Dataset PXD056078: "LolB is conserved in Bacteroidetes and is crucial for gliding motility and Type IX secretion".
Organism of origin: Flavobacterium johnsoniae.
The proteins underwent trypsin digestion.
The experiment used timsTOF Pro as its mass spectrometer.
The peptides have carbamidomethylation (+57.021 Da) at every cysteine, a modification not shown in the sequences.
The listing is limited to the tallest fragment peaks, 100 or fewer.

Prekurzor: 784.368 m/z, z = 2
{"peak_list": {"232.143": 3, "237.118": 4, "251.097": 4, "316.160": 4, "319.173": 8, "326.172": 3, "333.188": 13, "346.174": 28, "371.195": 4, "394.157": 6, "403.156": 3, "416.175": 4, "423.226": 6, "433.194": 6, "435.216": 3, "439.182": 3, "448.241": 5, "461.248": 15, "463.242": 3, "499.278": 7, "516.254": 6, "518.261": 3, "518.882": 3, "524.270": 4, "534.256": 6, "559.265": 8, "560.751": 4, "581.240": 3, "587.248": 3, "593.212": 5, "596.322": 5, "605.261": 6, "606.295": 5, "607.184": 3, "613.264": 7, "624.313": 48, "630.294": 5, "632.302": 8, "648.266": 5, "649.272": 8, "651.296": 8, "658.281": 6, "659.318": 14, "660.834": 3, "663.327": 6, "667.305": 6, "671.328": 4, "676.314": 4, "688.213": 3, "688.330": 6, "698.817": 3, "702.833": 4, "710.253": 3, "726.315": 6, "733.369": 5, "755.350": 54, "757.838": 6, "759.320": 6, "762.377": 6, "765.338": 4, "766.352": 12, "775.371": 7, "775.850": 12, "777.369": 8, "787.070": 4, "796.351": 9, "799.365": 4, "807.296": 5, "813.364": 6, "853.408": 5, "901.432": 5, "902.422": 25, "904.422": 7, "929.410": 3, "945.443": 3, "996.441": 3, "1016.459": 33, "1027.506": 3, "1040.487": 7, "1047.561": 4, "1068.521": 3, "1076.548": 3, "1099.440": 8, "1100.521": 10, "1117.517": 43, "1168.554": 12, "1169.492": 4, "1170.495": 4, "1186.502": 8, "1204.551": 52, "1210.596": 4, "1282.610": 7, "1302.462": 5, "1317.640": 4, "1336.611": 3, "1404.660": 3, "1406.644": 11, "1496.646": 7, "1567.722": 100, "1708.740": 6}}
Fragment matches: 232.143 is y2 | 316.160 is y3-NH3 | 333.188 is y3 | 346.174 is b3-H2O | 461.248 is y4 | 534.256 is b5-H2O | 559.265 is y9++ | 606.295 is y5-H2O | 624.313 is y5 | 649.272 is b6-NH3 | 659.318 is y11++ | 702.833 is y12++ | 755.350 is y6 | 775.371 is p-H2O++ | 775.850 is p-NH3++ | 796.351 is b7-NH3 | 813.364 is b7 | 902.422 is y7 | 1016.459 is y8 | 1117.517 is y9 | 1204.551 is y10 | 1317.640 is y11 | 1336.611 is b11 | 1404.660 is y12 | 1567.722 is p
ID: YSLSTNFMYQTGR
Confidence: firm
Modified residues: none
Molecular formula: C69H102N18O22S
Share of listed intensity explained: 57%
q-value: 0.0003
Protein match: TonB-dependent Receptor Plug Domain (SAMN05444388_101504, A0A1M5GPF1)
Residues: 816-828
Observed mass: 1566.721 Da
Order not fixed by the main ion series: G12-R13